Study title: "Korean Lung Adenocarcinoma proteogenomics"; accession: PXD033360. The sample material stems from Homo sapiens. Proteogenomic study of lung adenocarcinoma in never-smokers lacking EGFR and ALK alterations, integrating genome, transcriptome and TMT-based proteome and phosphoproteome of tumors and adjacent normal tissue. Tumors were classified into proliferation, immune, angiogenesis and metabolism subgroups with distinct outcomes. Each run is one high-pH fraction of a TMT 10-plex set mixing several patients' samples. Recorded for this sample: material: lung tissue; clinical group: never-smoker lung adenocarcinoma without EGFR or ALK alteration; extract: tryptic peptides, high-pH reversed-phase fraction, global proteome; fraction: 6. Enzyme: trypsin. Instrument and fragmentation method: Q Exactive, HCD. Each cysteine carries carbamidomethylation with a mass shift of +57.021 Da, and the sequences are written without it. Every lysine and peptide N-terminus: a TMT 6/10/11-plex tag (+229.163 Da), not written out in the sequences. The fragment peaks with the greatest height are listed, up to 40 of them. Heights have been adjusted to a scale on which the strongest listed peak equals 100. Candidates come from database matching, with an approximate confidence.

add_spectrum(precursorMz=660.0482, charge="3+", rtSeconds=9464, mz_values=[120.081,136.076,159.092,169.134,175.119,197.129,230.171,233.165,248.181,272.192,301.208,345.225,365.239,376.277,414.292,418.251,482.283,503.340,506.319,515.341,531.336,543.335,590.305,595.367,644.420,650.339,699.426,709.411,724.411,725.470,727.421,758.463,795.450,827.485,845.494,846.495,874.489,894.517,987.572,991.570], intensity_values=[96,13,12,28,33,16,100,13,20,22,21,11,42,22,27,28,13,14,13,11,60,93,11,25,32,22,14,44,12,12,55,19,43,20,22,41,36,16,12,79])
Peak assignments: imm(F) (120.081), int(PV-CO) (169.134), y1 (175.119), int(PV) (197.129), cleaved tag (230.171), b1 (301.208), y3 (345.225), b2 (414.292), y4 (482.283), a3 (515.341), b3 (543.335), y5 (595.367), a5 (699.426), b5-H2O (709.411), y6 (724.411), b5 (727.421), y7 (795.450), a6 (846.495), b6 (874.489), y8 (894.517), b7 (987.572), y9 (991.570)
Best hit: ALEPSFLPVAELHGLR (very strong)
Modifications: only the fixed ones
Chemical formula: C89[13C]4H149N22[15N]O24
Calculated mass: 1977.1250 Da
Matched intensity: 68%
Bonds covered: 13 of 15
From protein: Genetic suppressor element 1 (GSE1, Q14687)
Protein's organism: Homo sapiens